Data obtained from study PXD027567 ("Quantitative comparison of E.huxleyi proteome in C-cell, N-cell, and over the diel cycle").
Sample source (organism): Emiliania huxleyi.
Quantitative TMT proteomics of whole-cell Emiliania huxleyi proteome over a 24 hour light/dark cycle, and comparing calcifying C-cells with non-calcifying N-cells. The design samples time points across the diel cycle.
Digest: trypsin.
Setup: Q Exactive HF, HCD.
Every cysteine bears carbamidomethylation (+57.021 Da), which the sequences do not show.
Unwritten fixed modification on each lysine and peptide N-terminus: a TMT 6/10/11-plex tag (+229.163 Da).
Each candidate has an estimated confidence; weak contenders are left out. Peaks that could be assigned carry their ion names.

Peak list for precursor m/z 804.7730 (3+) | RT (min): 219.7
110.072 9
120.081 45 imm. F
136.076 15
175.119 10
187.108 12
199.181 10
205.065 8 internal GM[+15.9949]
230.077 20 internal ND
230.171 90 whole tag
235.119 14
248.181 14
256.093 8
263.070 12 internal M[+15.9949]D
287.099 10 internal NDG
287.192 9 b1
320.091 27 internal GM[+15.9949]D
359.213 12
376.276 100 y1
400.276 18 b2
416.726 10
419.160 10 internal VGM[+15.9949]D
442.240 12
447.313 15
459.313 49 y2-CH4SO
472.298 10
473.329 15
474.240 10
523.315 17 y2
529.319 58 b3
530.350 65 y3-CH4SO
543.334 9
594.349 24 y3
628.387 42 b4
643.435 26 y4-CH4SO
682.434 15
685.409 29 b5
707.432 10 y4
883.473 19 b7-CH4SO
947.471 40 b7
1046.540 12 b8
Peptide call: GLEVGM[+15.9949]DVLLNDGFLAM[+15.9949]K
Est. probability: 99%
Molecular formula: C101[13C]8H180N22[15N]2O32S2
Theoretical neutral mass: 2411.2846 Da
Bond coverage: 11 of 17
From protein: Pyruvate kinase (EMIHUDRAFT_439215, R1EEU6)
Location: 253-270
Organism: Emiliania huxleyi
Measured neutral mass: 2411.297 Da